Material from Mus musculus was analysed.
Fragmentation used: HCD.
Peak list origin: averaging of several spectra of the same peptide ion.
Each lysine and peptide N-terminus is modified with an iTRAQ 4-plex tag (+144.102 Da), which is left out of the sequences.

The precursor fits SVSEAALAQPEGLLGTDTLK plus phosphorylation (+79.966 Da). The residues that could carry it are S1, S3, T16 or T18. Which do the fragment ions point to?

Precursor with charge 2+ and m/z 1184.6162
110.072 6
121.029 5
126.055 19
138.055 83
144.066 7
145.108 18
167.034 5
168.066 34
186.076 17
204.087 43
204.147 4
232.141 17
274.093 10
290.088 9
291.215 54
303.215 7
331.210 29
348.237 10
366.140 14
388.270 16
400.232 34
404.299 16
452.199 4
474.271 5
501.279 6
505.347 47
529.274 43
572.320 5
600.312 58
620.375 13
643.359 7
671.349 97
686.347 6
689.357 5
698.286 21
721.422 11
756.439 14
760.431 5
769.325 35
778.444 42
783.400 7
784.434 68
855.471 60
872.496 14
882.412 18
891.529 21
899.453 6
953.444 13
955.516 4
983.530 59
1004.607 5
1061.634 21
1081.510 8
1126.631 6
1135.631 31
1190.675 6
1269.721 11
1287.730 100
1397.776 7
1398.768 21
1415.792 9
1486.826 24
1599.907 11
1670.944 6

The assignment to S3 agrees with b1+ at 232.141 and b2+ at 331.210, while the assignment to S1 does not. The fragment evidence, b6+ at 769.325, y6+ at 778.444 and y11+ at 1287.730, agrees with S3 but not with T16. A modification at S3 accounts for y3+ at 505.347, y6+ at 778.444 and y11+ at 1287.730, whereas one at T18 does not. Result: site S3, SVS(+79.97)EAALAQPEGLLGTDTLK.

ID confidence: 99%
Peak annotations: cleaved tag = 145.108, a1+ = 204.147, b1+ = 232.141, y1+ = 291.215, a2+ = 303.215, b2+ = 331.210, b3-H3PO4+ = 400.232, y2+ = 404.299, y3+ = 505.347, b4-H3PO4+ = 529.274, b5-H3PO4+ = 600.312, y4+ = 620.375, b6-H3PO4+ = 671.349, b5+ = 698.286, y5+ = 721.422, y6-H2O+ = 760.431, b6+ = 769.325, y6+ = 778.444, b7-H3PO4+ = 784.434, b8-H3PO4+ = 855.471, b7+ = 882.412, y7+ = 891.529, b8+ = 953.444, b9-H3PO4+ = 983.530, y8+ = 1004.607, y9+ = 1061.634, b9+ = 1081.510, parent-H3PO4++ = 1135.631, y10+ = 1190.675, y11-H2O+ = 1269.721, y11+ = 1287.730, y12-H2O+ = 1397.776, y12-NH3+ = 1398.768, y12+ = 1415.792, y13+ = 1486.826, y14+ = 1599.907, y15+ = 1670.944